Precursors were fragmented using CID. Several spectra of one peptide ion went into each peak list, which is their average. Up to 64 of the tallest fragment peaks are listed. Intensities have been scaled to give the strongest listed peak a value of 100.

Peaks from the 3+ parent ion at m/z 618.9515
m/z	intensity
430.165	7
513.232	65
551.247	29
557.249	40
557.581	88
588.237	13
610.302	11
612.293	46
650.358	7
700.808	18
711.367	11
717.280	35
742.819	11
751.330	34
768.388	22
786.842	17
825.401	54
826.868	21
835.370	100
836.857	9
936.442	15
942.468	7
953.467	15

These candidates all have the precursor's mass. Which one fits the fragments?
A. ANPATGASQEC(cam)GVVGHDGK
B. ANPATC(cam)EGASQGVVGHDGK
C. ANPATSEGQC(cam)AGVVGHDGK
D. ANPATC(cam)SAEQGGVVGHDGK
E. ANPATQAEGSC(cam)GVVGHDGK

Choice D (ANPATC(cam)SAEQGGVVGHDGK).

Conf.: 0.99
Peak annotations:
- 430.165: int. PATC(cam)
- 513.232: y5
- 557.249: y17+++
- 588.237: int. PATC(cam)SA
- 612.293: y6
- 700.808: y14++
- 711.367: y7
- 742.819: y15-NH3++
- 751.330: y15++
- 768.388: y8
- 786.842: y16++
- 825.401: y9
- 826.868: y17-NH3++
- 835.370: y17++
- 936.442: y10-NH3
- 953.467: y10